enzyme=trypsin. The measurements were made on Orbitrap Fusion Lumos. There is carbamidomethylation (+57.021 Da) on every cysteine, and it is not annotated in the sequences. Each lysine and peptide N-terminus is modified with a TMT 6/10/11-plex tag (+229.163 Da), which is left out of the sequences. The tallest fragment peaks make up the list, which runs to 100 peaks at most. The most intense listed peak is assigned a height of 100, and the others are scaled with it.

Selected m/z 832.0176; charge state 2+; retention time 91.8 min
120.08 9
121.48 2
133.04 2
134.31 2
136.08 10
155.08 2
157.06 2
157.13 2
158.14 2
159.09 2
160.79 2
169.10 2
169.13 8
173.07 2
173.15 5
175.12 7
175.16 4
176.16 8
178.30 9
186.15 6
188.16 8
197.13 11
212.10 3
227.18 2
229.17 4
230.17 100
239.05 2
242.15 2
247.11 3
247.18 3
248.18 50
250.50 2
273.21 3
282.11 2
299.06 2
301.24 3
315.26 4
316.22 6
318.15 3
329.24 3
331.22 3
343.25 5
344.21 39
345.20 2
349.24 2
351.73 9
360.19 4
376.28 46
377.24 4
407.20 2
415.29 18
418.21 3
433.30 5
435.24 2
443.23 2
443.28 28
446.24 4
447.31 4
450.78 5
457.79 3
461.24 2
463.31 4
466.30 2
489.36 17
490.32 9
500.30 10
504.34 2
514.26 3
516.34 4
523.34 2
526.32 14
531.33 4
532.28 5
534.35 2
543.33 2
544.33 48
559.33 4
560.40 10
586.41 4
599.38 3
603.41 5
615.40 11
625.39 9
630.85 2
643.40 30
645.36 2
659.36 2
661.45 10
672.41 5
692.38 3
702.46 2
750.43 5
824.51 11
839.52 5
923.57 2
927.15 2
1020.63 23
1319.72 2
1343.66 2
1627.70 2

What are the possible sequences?
NVTVPVYTALK
Probability: 99%
Lower-ranked matches: none close

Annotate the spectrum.
136.08 (Y immonium) | 169.13 (internal VP-CO) | 197.13 (internal VP) | 230.17 (cleaved tag) | 316.22 (a1) | 344.21 (b1) | 360.19 (internal PVY) | 376.28 (y1) | 415.29 (a2) | 443.28 (b2) | 461.24 (internal PVYT) | 489.36 (y2) | 516.34 (a3) | 526.32 (b3-H2O) | 532.28 (internal PVYTA) | 544.33 (b3) | 560.40 (y3) | 615.40 (a4) | 625.39 (b4-H2O) | 643.40 (b4) | 645.36 (internal PVYTAL) | 661.45 (y4) | 824.51 (y5) | 839.52 (b6) | 923.57 (y6) | 1020.63 (y7)

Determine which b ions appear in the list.
b1, b2, b3, b4 and b6.

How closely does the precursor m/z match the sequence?
Expected m/z 832.0134; deviation +5.1 ppm.

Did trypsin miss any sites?
No missed cleavages.